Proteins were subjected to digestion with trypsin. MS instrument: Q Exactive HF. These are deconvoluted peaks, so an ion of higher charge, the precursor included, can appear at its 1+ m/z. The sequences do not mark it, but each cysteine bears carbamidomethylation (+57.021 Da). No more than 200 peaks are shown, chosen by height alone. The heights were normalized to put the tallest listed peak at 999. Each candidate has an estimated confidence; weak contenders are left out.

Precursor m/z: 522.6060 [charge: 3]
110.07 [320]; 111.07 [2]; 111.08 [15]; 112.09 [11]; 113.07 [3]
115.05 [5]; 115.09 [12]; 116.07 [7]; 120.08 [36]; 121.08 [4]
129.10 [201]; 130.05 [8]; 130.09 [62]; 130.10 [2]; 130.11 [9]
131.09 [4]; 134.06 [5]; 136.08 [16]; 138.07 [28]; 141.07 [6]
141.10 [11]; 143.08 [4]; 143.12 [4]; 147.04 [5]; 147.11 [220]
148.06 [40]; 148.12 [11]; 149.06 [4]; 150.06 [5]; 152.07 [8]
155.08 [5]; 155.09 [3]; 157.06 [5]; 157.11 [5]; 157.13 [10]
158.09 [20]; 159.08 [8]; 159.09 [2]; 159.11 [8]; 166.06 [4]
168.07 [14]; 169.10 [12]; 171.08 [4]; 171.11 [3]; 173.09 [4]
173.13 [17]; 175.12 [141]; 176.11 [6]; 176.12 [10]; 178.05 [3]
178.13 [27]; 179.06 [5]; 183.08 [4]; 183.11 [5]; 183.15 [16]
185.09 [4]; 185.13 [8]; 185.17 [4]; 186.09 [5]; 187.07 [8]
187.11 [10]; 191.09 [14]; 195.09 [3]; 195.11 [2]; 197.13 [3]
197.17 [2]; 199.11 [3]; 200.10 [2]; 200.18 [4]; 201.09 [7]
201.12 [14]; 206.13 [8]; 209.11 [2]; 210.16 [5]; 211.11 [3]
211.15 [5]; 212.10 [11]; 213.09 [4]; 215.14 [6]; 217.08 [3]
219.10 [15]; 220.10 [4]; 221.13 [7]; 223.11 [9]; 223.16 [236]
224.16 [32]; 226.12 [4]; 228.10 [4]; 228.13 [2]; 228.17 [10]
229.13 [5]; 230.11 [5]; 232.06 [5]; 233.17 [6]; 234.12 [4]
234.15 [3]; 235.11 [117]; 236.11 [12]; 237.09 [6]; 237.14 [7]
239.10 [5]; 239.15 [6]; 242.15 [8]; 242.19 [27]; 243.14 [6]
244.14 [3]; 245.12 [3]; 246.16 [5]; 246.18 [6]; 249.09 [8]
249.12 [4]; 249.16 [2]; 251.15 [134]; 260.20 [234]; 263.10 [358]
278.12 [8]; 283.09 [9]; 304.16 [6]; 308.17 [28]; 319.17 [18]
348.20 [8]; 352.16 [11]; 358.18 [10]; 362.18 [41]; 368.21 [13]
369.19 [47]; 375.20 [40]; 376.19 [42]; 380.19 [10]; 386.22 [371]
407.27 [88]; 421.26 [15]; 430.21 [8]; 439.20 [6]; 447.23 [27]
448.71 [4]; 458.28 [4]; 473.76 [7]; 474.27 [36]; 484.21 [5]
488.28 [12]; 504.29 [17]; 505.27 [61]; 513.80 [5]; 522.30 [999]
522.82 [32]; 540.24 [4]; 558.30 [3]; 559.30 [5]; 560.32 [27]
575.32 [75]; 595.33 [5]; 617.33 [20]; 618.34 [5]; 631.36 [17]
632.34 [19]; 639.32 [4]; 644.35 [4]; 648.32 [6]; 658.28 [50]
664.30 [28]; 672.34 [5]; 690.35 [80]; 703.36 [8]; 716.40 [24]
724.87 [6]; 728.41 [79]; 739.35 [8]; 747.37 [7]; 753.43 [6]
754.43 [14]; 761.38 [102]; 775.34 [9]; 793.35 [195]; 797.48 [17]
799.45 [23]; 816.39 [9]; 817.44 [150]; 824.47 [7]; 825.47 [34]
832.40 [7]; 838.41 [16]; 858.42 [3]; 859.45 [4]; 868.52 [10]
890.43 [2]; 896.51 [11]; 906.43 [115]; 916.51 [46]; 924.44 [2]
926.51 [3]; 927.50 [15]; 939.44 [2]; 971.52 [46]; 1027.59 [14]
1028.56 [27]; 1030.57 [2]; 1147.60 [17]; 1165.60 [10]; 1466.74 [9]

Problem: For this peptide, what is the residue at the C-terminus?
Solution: Arginine, R.

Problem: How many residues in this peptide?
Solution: It has 15 residues.

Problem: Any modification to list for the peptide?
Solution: No, there is none to report.

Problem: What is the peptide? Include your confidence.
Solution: VSDVHTQAPALQGSR
Match probability: 0.99
Competing matches: none

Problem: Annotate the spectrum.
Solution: [(110.07, "Imm-H"), (111.08, "Imm-H isotope"), (112.09, "Imm-R-NH3"), (157.11, "y1-H2O"), (158.09, "y1-NH3"), (159.11, "a2"), (169.10, "b2-H2O"), (175.12, "y1"), (176.12, "y1 isotope"), (187.11, "b2"), (245.12, "y2-NH3"), (319.17, "y3"), (430.21, "y4-NH3"), (447.23, "y4"), (560.32, "y5"), (631.36, "y6"), (724.87, "y14-H2O 2+"), (728.41, "y7"), (799.45, "y8"), (838.41, "b8"), (927.50, "y9"), (1028.56, "y10"), (1147.60, "y11-H2O"), (1165.60, "y11"), (1466.74, "y14")]

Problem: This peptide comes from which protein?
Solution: Roadblock/LC7 domain protein (SRIMR7_05655, A0ABY3YV11), residues 2 to 16.